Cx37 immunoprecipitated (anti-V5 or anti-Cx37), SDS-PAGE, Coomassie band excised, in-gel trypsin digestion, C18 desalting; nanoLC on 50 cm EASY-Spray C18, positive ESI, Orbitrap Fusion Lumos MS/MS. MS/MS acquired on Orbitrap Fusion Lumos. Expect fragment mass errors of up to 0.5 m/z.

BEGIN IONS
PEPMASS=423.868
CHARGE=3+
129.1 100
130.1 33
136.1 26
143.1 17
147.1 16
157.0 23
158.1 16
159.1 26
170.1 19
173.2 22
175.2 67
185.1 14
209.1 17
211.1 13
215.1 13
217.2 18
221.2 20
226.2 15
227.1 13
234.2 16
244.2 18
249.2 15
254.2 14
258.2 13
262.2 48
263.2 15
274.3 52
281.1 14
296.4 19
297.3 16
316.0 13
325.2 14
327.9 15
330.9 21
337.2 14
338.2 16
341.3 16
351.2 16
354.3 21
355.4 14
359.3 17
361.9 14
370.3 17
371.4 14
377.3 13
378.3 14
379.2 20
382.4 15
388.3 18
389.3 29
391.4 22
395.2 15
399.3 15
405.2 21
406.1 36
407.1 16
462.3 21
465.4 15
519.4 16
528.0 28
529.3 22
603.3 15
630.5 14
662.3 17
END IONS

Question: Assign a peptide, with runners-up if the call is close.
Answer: NFDKATGM[Oxidation]DVR [probable]

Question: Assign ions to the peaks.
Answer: 175.2 = y1 | 234.2 = a2 | 262.2 = b2 | 274.3 = y2 | 377.3 = b3 | 389.3 = y3

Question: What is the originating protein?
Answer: Caspase-7 (Casp7, P97864), residues 77 to 87.

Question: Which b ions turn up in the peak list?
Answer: b2 and b3.

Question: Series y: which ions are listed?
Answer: y1, y2 and y3.